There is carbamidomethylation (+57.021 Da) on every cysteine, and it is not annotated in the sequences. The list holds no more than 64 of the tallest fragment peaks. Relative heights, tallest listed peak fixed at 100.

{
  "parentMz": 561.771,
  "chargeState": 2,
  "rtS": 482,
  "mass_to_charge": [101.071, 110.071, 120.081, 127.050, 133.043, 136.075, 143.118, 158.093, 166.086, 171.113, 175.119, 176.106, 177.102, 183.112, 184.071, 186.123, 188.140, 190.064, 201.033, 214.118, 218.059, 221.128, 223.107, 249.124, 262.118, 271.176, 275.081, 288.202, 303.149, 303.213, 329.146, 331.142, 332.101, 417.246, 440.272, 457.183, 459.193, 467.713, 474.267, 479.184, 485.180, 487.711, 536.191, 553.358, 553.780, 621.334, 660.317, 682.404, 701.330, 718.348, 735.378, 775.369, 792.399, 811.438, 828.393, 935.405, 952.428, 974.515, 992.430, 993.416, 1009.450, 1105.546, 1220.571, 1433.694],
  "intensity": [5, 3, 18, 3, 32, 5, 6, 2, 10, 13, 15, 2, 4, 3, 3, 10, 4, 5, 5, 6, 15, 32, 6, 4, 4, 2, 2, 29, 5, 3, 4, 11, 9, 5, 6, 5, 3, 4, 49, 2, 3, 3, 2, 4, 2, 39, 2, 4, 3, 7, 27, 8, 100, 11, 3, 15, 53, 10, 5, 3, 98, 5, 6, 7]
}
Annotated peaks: 120.08 is imm F; 133.04 is imm C(cam); 143.12 is a2; 158.09 is y1-NH3; 171.11 is b2; 175.12 is y1; 190.06 is int(GC-CO); 218.06 is int(GC); 262.12 is int(NF); 271.18 is y2-NH3; 275.08 is int(GCG); 288.20 is y2; 303.15 is a3; 331.14 is b3; 332.10 is int(CGN); 417.25 is y3; 467.71 is y8-H2O++; 474.27 is y4; 485.18 is b5-NH3; 621.33 is y5; 718.35 is y6-NH3; 735.38 is y6; 775.37 is y7-NH3; 792.40 is y7; 935.41 is y8-NH3; 952.43 is y8; 992.43 is y9-NH3; 1009.45 is y9
Top candidate: IGCGNFGELR (confidence 99%)
Modifications: only the fixed ones
Theoretical neutral mass: 1121.5288 Da
Backbone bonds with an ion: 9 of 9
Measured neutral mass: 1121.527 Da

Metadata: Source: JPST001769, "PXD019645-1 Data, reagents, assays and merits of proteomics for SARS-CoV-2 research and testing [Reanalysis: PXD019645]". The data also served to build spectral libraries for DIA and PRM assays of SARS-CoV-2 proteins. The protease here was trypsin. These spectra were measured on Orbitrap Fusion Lumos.